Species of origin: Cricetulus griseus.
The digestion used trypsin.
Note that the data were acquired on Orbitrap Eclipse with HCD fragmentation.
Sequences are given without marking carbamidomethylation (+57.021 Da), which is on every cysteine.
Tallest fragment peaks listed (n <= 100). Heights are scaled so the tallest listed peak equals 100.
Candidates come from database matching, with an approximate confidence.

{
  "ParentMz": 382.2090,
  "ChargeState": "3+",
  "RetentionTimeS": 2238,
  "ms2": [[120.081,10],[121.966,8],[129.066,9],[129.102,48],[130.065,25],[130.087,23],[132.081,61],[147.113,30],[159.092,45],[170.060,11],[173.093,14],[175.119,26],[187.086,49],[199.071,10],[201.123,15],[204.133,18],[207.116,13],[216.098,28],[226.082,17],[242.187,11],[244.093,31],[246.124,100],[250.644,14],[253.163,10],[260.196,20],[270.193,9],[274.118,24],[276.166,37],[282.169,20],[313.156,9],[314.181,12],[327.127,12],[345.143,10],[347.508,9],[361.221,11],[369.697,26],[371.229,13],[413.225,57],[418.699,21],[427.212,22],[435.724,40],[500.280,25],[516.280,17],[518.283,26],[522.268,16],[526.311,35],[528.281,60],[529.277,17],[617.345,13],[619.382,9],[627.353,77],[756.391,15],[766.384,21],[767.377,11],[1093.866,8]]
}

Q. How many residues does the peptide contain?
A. It has 9 residues.

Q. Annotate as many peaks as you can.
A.
147.113: y1 +K
260.196: y2 +L
518.283: y4 +EE
617.345: y5 +V
516.280: y8 2+ +REE
270.193: b2 +LR
528.281: b4 +EE
627.353: b5 +V
314.181: b5 2+
756.391: b6 +E
129.102: y1-H2O
130.087: y1-NH3
242.187: y2-H2O
371.229: y3-H2O
500.280: y4-H2O
250.644: y4-H2O 2+
253.163: b2-NH3
369.697: b6-H2O 2+

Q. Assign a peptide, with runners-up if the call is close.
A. LREEVEELK, probability 0.99

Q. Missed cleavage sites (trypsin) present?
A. Yes, 1; the enzyme did not cut after R2.

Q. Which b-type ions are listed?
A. b2, b4, b5 and b6.

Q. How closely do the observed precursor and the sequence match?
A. Theoretical m/z = 382.2118, thus error = -7.3 ppm.

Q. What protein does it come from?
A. General vesicular transport factor p115 (Uso1, A0A9J7F096), residues 742 to 750 (not unique: other genes encoding it, 1).